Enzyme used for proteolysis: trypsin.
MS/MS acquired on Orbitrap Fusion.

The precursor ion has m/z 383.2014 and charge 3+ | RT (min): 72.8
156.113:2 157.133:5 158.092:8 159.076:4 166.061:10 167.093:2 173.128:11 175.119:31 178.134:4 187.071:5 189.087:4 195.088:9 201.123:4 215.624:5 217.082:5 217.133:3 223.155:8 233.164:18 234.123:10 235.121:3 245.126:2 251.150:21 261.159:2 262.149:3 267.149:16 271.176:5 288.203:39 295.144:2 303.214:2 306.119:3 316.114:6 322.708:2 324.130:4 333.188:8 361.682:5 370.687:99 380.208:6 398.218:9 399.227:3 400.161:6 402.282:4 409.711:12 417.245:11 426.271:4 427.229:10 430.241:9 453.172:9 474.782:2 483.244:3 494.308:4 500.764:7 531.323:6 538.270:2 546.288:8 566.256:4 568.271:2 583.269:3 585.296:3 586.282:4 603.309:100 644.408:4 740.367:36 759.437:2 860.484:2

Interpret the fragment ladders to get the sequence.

Neutral precursor mass: 1146.582 Da, from m/z 383.2014 at charge 3+.

y series, C-terminal end first, starting from the mass of water plus a proton (19.018):
y1 175.119: +156.101 = R
y2 288.203: +113.084 = L/I
y3 417.245: +129.042 = E
y4 546.288: +129.043 = E
y5 603.309: +57.021 = G
y6 740.367: +137.058 = H
Delta (MH+ - last y): 407.22 = a stretch of undetermined residues

These singly charged ions give only part of the sequence: [407.22]HGEELR. L = Leu or Ile.

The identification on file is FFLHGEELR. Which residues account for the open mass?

FFL weighs 407.221, for the gap of 407.22.
The whole peptide comes to 1146.582 Da, against 1146.582 measured.

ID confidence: firm, 99%
Fragment annotation: 158.092: y1-NH3, 159.076: internal-GE-CO, 167.093: internal-HG-CO, 175.119: y1, 187.071: internal-GE, 195.088: internal-HG, 223.155: internal-LH-CO, 233.164: internal-FL-CO, 251.150: internal-LH, 261.159: internal-FL, 267.149: a2, 271.176: y2-NH3, 288.203: y2, 295.144: b2, 306.119: internal-HGE-H2O, 316.114: internal-GEE, 324.130: internal-HGE, 361.682: y6-H2O++, 370.687: y6++, 398.218: internal-FLH, 417.245: y3, 427.229: y7++, 453.172: internal-HGEE, 500.764: y8++, 546.288: y4, 585.296: y5-H2O, 586.282: y5-NH3, 603.309: y5, 740.367: y6